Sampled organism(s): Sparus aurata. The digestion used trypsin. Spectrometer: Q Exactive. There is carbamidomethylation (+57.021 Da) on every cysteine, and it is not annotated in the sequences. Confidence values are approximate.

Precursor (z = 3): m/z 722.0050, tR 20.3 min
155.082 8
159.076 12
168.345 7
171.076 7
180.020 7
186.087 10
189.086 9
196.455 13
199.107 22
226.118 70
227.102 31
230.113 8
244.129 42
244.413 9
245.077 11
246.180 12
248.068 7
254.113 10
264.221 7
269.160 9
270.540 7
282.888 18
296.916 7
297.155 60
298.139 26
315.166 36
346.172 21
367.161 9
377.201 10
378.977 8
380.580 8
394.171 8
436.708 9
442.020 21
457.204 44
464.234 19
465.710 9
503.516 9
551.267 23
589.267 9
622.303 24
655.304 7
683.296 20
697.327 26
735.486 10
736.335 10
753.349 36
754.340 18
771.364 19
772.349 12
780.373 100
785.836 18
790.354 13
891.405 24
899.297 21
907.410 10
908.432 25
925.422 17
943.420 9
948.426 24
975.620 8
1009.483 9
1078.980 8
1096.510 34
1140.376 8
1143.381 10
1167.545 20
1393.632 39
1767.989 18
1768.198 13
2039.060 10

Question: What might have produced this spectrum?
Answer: AATAPSSGQPEASTQGTASSTEK (confident)

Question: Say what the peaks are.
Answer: 159.076 (internal AS); 171.076 (internal ST-H2O); 186.087 (internal GQ); 189.086 (internal ST); 199.107 (internal PE-CO); 226.118 (b3-H2O+); 227.102 (internal PE); 230.113 (internal TQ); 244.129 (b3+); 297.155 (b4-H2O+); 298.139 (internal PEA); 315.166 (b4+); 377.201 (y3+); 457.204 (internal PSSGQ); 464.234 (y4+); 551.267 (y5+); 622.303 (y6+); 697.327 (y14++); 753.349 (b9-H2O+); 754.340 (b9-NH3+); 771.364 (b9+); 780.373 (y8+); 891.405 (y9-NH3+); 908.432 (y9+); 925.422 (y19++); 1009.483 (y10+); 1096.510 (y11+); 1167.545 (y12+); 1393.632 (y14+)

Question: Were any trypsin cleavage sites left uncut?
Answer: None present.